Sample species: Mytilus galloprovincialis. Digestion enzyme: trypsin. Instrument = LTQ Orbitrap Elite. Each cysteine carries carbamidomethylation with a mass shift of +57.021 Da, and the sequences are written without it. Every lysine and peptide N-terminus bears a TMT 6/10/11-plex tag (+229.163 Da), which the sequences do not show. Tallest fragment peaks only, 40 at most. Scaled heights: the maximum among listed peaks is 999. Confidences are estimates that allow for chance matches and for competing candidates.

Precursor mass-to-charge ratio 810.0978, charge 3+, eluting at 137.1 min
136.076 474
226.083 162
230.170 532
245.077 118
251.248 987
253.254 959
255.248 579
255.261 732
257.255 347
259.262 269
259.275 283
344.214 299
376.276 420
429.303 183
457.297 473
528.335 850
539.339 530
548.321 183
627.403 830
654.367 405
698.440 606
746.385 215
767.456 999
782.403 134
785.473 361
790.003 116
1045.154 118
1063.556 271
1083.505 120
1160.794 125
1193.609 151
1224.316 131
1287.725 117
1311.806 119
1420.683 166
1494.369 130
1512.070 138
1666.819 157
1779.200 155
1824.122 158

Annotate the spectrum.
y1 at 376.276, y2 at 539.339, y3 at 654.367, y4 at 767.456, b1 at 344.214, b2 at 457.297, b3 at 528.335, b4 at 627.403, b5 at 698.440, b6 at 785.473, b8 at 1063.556, b11 at 1420.683, a2 at 429.303, int(DE) at 245.077, imm Y at 136.076, intact tag at 230.170

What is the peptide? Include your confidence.
1. NIAVASYDENNQILDYK	secure

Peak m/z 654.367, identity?
What appears at m/z 654.367 is y3, namely the last 3 residues (DYK), charge 1+.

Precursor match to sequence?
The error is +1.2 ppm relative to the theoretical m/z of 810.0969.